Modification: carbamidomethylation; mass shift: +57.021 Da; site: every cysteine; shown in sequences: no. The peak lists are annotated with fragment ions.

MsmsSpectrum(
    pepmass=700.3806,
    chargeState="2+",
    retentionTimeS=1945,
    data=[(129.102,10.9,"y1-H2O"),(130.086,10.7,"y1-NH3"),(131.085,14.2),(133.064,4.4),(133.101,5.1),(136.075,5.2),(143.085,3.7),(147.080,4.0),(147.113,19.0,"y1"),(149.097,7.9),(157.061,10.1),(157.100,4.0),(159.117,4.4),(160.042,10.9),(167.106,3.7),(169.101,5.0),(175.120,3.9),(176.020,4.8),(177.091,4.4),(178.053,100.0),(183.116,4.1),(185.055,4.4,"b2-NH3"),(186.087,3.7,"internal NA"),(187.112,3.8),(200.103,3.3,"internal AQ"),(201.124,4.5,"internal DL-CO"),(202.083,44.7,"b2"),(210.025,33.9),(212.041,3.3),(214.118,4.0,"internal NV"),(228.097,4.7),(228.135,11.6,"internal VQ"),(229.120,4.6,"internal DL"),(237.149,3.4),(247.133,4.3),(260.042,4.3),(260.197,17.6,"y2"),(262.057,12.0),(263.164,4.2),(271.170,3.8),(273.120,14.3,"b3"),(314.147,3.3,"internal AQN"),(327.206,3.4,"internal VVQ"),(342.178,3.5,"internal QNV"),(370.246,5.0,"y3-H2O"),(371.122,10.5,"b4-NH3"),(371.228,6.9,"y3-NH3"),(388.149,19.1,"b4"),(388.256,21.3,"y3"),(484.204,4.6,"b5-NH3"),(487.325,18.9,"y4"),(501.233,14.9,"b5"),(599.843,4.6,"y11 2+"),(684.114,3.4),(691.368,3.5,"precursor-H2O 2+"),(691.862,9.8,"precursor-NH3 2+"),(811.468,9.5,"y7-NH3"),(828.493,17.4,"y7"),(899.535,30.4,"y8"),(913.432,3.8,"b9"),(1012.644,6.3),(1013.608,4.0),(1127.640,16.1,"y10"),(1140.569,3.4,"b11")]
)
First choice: SNADLAQNVVQLK [secure, 99%]
Modifications: none | Elemental formula: C59H102N18O21 | Calculated monoisotopic mass: 1398.7467 Da | Error: -0.0 ppm | Bonds covered: 9 of 12 | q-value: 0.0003 | Residues whose order the peaks leave open: S1-N2, Q7-V9

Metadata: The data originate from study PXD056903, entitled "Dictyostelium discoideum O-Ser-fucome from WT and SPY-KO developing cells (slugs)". Origin (species): Dictyostelium discoideum. Anti-FOS antibody bead immunoprecipitation from CHAPS lysate, elution with methylfucoside in urea, reduction, alkylation, LysC/trypsin digestion, C18 cleanup; nanoLC 75 min gradient, Q Exactive Plus, stepped HCD, top 20. Digest: trypsin. Mass spectrometer: Q Exactive Plus. Fragmentation method: HCD.